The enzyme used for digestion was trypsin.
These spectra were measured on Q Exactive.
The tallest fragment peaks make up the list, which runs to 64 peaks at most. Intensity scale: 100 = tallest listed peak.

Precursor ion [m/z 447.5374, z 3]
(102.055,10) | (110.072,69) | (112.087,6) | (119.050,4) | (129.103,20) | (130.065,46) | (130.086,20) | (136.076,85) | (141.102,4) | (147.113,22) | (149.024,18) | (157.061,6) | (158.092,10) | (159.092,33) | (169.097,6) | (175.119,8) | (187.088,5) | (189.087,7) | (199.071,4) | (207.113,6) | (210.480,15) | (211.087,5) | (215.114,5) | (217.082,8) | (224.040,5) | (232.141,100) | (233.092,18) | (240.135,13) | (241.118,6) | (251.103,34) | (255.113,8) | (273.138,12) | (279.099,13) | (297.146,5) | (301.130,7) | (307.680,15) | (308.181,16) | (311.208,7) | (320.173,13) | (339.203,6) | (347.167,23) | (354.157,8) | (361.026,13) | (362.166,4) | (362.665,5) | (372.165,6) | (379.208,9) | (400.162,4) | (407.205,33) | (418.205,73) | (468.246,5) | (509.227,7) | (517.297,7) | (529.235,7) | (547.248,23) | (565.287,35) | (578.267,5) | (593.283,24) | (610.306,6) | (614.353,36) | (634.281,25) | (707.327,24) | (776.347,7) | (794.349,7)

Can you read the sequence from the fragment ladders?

Neutral precursor mass: 1339.590 Da, from m/z 447.5374 at charge 3+.

y series (read from the C-terminus; start 19.018, water plus a proton):
y1 175.119: +156.101 = R
y2 232.141: +57.022 = G
y3 347.167: +115.026 = D
y4 418.205: +71.038 = A
y5 547.248: +129.043 = E
y6 634.281: +87.033 = S
From the final y ion to the full peptide (MH+): 706.32 = a gap, left open

b ions in order from the N-terminus, measured from a proton (1.007):
b2 320.173: +319.166 = a mass that would fit R + Y
b3 407.205: +87.032 = S
b4 593.283: +186.078 = W
b5 707.327: +114.044 = N

Putting the steps together: <319.166>SWNSEADGR. This is not a full sequence.

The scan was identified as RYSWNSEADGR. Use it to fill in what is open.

The gap of 319.166 is RY, calculated 319.164.
The peptide's calculated mass is 1339.591 Da.

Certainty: very high, 99%
Assignments:
102.06 → imm(E)
112.09 → imm(R-17)
136.08 → imm(Y)
158.09 → y1-17
159.09 → imm(W)
175.12 → y1
189.09 → int(SE-28)
199.07 → int(SE-18)
215.11 → y2-17
217.08 → int(SE)
232.14 → y2
233.09 → int(YS-18)
251.10 → int(YS)
297.15 → b4^2
301.13 → int(WN)
320.17 → b2
347.17 → y3
379.21 → a3
407.21 → b3
418.21 → y4
529.24 → y5-18
547.25 → y5
565.29 → a4
593.28 → b4
634.28 → y6
707.33 → b5
776.35 → b6-18